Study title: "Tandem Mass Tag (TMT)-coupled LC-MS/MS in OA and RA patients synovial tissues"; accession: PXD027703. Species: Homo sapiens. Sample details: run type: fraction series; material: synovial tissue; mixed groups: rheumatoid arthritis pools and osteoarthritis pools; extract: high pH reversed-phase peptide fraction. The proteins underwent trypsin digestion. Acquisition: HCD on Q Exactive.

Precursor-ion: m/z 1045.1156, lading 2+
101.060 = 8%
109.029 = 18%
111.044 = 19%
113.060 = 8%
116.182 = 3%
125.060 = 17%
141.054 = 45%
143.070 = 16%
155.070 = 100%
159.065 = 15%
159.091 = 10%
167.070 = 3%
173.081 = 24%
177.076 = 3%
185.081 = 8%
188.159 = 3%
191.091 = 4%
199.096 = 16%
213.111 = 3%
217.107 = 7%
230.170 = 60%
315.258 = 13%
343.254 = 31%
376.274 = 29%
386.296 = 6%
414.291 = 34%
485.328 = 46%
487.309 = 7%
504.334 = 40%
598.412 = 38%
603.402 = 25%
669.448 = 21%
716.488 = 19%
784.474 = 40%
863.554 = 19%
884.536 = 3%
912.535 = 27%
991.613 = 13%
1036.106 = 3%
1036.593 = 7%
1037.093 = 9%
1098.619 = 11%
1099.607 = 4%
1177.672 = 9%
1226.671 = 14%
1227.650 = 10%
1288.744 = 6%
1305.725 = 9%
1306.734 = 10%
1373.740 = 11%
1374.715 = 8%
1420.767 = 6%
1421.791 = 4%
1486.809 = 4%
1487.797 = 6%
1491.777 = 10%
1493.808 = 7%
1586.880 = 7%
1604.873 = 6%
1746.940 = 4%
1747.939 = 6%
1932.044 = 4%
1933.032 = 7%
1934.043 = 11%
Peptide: [+229.1629]-LAALADQWQFLVQK[+229.1629]
ID confidence: 0.99
Molecular formula: C93[13C]8H159N21[15N]2O24
Theoretical neutral mass: 2088.2137 Da
Explained intensity: 55%
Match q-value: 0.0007
Protein's organism: Homo sapiens
Stretches of unproven order: none
Assignments: 376.274 y1, 504.334 y2, 603.402 y3, 716.488 y4, 863.554 y5, 991.613 y6, 1420.767 y9, 343.254 b1, 414.291 b2, 485.328 b3, 598.412 b4, 669.448 b5, 784.474 b6, 912.535 b7, 1098.619 b8, 1226.671 b9, 1373.740 b10, 487.309 y2-17, 1586.880 y11-18, 315.258 a1, 386.296 a2, 884.536 a7, 1036.106 precursor-18(2+), 1036.593 precursor-17(2+), 159.091 immonium W, 230.170 tag ion, 1037.093 precursor-17(2+) 13C